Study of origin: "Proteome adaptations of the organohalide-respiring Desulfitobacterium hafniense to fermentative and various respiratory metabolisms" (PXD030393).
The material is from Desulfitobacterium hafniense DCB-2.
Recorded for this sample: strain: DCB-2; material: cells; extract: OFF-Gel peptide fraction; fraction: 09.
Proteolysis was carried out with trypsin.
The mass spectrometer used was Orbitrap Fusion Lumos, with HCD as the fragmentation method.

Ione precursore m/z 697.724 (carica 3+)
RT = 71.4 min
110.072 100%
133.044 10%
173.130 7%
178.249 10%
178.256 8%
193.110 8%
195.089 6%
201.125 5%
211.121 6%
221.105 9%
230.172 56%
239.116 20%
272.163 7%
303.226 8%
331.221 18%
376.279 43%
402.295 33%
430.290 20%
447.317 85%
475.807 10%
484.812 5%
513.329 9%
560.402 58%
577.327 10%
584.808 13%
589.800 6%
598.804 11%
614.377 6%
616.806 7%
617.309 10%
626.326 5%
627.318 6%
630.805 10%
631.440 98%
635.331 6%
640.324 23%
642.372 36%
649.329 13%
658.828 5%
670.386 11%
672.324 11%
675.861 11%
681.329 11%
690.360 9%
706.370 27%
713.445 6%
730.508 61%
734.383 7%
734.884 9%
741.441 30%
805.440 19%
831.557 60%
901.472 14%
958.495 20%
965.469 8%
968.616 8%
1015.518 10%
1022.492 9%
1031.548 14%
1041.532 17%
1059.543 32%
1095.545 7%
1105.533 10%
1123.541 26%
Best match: (+229.16)-TVM(+15.99)EVC(+57.02)GTHTVAIAK(+229.16)
How sure: near certain
PTMs: a TMT 6/10/11-plex tag on the N-terminus, oxidation on M3, carbamidomethylation on C6 and a TMT 6/10/11-plex tag on K15
Bonds covered: 14 of 14
From protein: Hydrogenase expression/formation protein HypD (Dhaf_3634, B8FQW4)
Protein positions: 32-46
Neutral mass: 2090.150 Da
Peptide ends: one end was not made by the enzyme
Stretches of unproven order: none
Ions assigned:
110.07: immonium H
133.04: immonium C(cam)
173.13: int. TV-CO
201.13: int. TV
211.12: int. TH-CO
221.11: int. TH-H2O
230.17: intact tag
239.12: int. TH
272.16: int. TVA
303.23: a1+
331.22: b1+
376.28: y1+
402.30: a2+
430.29: b2+
447.32: y2+
475.81: y7-H2O++
484.81: y7++
513.33: b3-CH4SO+
560.40: y3+
577.33: b3+
630.81: b9++
631.44: y4+
642.37: b4-CH4SO+
672.32: b10-H2O++
681.33: b10++
706.37: b4+
730.51: y5+
741.44: b5-CH4SO+
805.44: b5+
831.56: y6+
901.47: b6-CH4SO+
958.50: b7-CH4SO+
965.47: b6+
968.62: y7+
1022.49: b7+
1059.54: b8-CH4SO+
1095.55: a8+
1105.53: b8-H2O+
1123.54: b8+